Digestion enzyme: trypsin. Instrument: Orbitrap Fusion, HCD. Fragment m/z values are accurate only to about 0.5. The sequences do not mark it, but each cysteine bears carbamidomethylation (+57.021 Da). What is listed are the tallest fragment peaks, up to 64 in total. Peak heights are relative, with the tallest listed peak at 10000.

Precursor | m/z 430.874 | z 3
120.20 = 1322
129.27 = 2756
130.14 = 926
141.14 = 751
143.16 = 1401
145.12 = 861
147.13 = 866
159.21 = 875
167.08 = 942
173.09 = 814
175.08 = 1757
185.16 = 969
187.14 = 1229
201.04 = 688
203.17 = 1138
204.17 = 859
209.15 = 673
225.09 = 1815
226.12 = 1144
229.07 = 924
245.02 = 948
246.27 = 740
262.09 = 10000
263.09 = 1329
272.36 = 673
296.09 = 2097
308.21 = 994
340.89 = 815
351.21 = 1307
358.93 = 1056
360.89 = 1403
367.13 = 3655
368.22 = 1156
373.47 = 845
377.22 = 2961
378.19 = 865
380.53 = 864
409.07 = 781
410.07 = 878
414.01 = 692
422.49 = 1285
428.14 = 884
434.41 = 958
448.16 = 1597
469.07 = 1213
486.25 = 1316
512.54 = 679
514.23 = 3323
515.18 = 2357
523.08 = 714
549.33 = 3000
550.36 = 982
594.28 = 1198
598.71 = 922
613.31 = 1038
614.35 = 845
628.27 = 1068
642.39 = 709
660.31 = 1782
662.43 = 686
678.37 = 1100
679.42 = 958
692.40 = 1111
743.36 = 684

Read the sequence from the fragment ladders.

Given a precursor m/z of 430.874 and a charge of 3+, the neutral mass equals 1289.600 Da.

y series, C-terminal residue first, counted from water plus a proton (19.018):
y1 175.08: +156.06 = R
y2 262.09: +87.01 = S
y3 377.22: +115.13 = D
y4 448.16: +70.94 = A
y5 549.33: +101.17 = T
y6 678.37: +129.04 = E
Remaining mass between the last y ion and MH+: 612.24 = an open gap

We read the b series from the N-terminus, starting from a proton (1.007):
b2 225.09: +224.08 = a gap that fits H + S (order open)
b3 296.09: +71.00 = A
b4 367.13: +71.04 = A
b5 514.23: +147.10 = F
b6 613.31: +99.08 = V

Result: [gap 224.08]AAFVETADSR, incomplete where a mass is shown.

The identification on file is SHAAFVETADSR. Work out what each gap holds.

224.08 Da is SH, whose residues add up to 224.091.
Its calculated mass is 1289.600 Da, and the precursor gives 1289.600.

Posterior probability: 99%
What each peak is:
ion	m/z
immonium F	120.20
y1	175.08
b2	225.09
y2	262.09
b3	296.09
b4	367.13
b4 M+1	368.22
y3	377.22
y3 M+1	378.19
y4	448.16
a5	486.25
b5	514.23
y5	549.33
y5 M+1	550.36
b6	613.31
y6	678.37